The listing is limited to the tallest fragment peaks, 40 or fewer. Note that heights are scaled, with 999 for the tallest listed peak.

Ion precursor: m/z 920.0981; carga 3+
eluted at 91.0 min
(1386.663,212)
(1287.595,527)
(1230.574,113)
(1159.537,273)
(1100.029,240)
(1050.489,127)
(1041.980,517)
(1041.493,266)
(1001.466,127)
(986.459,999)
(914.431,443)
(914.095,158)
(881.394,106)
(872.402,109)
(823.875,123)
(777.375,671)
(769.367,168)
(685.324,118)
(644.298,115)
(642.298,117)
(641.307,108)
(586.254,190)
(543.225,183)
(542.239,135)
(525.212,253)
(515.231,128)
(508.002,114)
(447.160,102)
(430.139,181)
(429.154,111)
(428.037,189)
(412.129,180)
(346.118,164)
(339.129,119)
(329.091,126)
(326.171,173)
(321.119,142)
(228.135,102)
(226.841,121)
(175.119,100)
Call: QGC[+57.0215]TIVQPLDMEVGAGTSHPMTC[+57.0215]LR
P(correct): 0.99
Error: +0.7 ppm; Intensity explained: 83%; Bonds covered: 14 of 24; Protein match: Glycine--tRNA ligase alpha subunit (glyQ, P67026); Order not shown by the fragments: Q1-C3, T4-I5, P8-L9, M11-E12, G16-T17, P20-L24
Annotation: 175.119 y1, 777.375 y6, 914.431 y7, 1001.466 y8, 1159.537 y10, 1230.574 y11, 1287.595 y12, 644.298 y12 2+, 1386.663 y13, 823.875 y15 2+, 881.394 y16 2+, 986.459 y18 2+, 1050.489 y19 2+, 1100.029 y20 2+, 346.118 b3, 685.324 y13-NH3 2+, 1041.493 y19-H2O 2+, 1041.980 y19-NH3 2+, 329.091 b3-NH3, 429.154 b4-H2O, 430.139 b4-NH3, 542.239 b5-H2O, 543.225 b5-NH3, 641.307 b6-H2O, 642.298 b6-NH3, 769.367 b7-H2O, 914.095 precursor-H2O 3+, 228.135 int. VQ, 326.171 int. PLD, 586.254 int. PLDME

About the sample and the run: Sample species: Escherichia coli. Conditions of this sample: material: cells. Enzyme used for proteolysis: trypsin. Acquired with HCD fragmentation.